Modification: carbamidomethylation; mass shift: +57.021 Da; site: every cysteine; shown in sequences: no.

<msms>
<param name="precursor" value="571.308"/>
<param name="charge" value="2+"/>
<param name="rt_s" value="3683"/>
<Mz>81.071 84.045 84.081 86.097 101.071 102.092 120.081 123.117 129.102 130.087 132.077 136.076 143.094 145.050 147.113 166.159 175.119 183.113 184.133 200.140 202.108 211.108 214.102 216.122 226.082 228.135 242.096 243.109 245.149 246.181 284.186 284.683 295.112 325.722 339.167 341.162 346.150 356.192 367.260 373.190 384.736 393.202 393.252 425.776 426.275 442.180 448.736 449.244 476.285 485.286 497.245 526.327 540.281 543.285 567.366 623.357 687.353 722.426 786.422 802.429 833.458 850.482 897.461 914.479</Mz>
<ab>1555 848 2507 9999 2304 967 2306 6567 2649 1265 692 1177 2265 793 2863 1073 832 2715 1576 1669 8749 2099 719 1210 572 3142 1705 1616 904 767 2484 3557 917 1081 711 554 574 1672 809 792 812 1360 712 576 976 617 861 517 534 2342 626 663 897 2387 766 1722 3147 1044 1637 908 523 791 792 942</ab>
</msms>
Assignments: y1 +K at 147.113 | y2 +V at 246.181 | y3 +F at 393.252 | y4 +M[+15.9949] at 540.281 | y5 +F at 687.353 | y6 +V at 786.422 | y7 +Q at 914.479 | b2 +LN at 228.135 | b3 +Q at 356.192 | y1-H2O at 129.102 | y1-NH3 at 130.087 | y4-CH4SO at 476.285 | y5-CH4SO at 623.357 | y6-CH4SO at 722.426 | y7-CH4SO at 850.482 | y7-NH3 at 897.461 | b2-NH3 at 211.108 | b3-NH3 at 339.167 | a2 at 200.140 | internal FM[+15.9949]F at 442.180 | imm(Q-NH3) at 84.045 | imm(K-NH3) at 84.081 | imm(L/I) at 86.097 | imm(Q) at 101.071 | imm(F) at 120.081
Likeliest peptide: LNQVFM[+15.9949]FVK (prob. 99%)
Elemental formula: C54H84N12O13S | Calculated mass: 1140.6002 Da | Share of listed intensity explained: 44% | Bond coverage: 7 of 8 | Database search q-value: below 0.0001 | Precursor neutral mass: 1140.601 Da | Residues the ladder does not order: L1-N2

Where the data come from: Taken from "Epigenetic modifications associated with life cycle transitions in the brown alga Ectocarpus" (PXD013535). The specimen is from Ectocarpus siliculosus. The sample: strain: Ec32; material: histones from isolated nuclei; extract: acid-extracted histones, SDS-PAGE gel band, protease digest. The digestion used trypsin. Recorded with HCD fragmentation (instrument: Q Exactive HF-X).